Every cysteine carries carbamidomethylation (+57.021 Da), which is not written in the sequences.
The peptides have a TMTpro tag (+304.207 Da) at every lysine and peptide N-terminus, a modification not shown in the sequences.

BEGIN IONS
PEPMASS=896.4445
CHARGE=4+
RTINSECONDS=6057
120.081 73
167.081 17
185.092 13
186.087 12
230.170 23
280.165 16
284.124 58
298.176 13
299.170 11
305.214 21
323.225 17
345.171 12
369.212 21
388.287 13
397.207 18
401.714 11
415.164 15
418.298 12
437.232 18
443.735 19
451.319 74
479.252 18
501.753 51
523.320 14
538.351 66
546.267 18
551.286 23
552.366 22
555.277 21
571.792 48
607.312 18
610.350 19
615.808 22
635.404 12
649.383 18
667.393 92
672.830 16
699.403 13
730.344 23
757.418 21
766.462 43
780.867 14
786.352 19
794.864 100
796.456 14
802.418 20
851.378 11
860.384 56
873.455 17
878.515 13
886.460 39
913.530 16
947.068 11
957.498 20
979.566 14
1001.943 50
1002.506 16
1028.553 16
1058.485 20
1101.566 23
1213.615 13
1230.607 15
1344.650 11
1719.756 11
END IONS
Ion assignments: y1 = 451.319; y2 = 538.351; y3 = 667.393; y4 = 766.462; y5 = 913.530; y6 = 1028.553; b3++ = 345.171; b4 = 802.418; b4++ = 401.714; b5 = 873.455; b5++ = 437.232; b6 = 1002.506; b6++ = 501.753; b7 = 1101.566; b7++ = 551.286; b8 = 1230.607; b8++ = 615.808; b9 = 1344.650; b9++ = 672.830; b10++ = 730.344; b11++ = 794.864; b12 = 1719.756; b12++ = 860.384; b15++ = 1001.943; b16++ = 1058.485; y3-H2O = 649.383; b11-NH3++ = 786.352; b12-H2O++ = 851.378; internal PS-H2O = 167.081; internal PS = 185.092; internal LPS-H2O = 280.165; internal PAD = 284.124; internal LPS = 298.176; internal PSLA = 369.212; internal PADL = 397.207; internal MPAD = 415.164; internal PSLAAD = 555.277; imm F = 120.081; whole tag = 305.214
Peptide: SHCIAEVENDEMPADLPSLAADFVESK
Assignment confidence: confident, 99%
Mods: only the fixed ones; Theoretical neutral mass: 3581.7515 Da; Error: -0.7 ppm; Explained intensity: 72%; Backbone bonds with an ion: 18 of 26; From protein: Albumin (ALB, P02768); Location: 311-337; Observed mass: 3581.749 Da; Order not fixed by the main ion series: S1-C3, P13-D15, P17-A21

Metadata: The biological source of the sample is Homo sapiens. The peptides come from proteins digested with trypsin. Precursors were fragmented using HCD; instrument: Orbitrap Exploris 480.